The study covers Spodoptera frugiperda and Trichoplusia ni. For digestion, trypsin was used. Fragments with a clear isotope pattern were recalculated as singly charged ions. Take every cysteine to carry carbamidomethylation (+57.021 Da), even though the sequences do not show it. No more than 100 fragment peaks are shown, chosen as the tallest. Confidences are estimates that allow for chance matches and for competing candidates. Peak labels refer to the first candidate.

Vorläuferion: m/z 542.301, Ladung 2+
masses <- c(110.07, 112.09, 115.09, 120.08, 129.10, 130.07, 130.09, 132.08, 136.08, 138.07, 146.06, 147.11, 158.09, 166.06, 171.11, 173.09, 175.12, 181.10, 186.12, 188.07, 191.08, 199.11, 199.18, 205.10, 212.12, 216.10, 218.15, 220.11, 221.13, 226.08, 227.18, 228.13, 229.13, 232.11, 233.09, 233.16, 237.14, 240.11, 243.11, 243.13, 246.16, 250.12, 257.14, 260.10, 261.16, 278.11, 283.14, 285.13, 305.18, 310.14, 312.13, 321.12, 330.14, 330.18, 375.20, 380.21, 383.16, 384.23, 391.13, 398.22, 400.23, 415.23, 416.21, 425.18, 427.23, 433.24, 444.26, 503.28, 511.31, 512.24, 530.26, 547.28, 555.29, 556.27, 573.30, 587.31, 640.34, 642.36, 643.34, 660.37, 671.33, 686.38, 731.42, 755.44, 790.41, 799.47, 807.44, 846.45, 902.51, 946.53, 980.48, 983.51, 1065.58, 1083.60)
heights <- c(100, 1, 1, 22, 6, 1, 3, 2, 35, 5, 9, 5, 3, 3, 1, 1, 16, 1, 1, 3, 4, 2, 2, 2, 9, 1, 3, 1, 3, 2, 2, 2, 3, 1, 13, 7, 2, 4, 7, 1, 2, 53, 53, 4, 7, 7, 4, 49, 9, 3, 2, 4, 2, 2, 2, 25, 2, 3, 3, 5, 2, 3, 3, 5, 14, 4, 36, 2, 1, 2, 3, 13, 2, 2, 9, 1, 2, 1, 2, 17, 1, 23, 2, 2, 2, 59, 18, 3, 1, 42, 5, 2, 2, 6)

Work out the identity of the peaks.
175.12	y1 +R
246.16	y2 +A
444.26	y4 +PT
573.30	y5 +E
686.38	y6 +I
799.47	y7 +L
946.53	y8 +F
285.13	b2 +HF
398.22	b3 +L
640.34	b5 +IE
158.09	y1-NH3
229.13	y2-NH3
330.18	y3-NH3
427.23	y4-NH3
555.29	y5-H2O
556.27	y5-NH3
380.21	b3-H2O
257.14	a2
1083.60	precursor
171.11	internal-PT-CO
173.09	internal-TA
181.10	internal-PT-H2O
199.11	internal-PT
199.18	internal-LI-CO
227.18	internal-LI
233.16	internal-FL-CO
243.13	internal-IE
261.16	internal-FL
110.07	H immonium
112.09	R-NH3 immonium
120.08	F immonium

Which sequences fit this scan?
HFLIEPTAR (confidence 99%)

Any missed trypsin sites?
No.

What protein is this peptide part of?
Tensin isoform X1 (LOC118278387, A0A9R0EV09, Spodoptera frugiperda), residues 1109 to 1117 (other genes whose proteins hold it: 1).

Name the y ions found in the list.
y1, y2, y4, y5, y6, y7 and y8.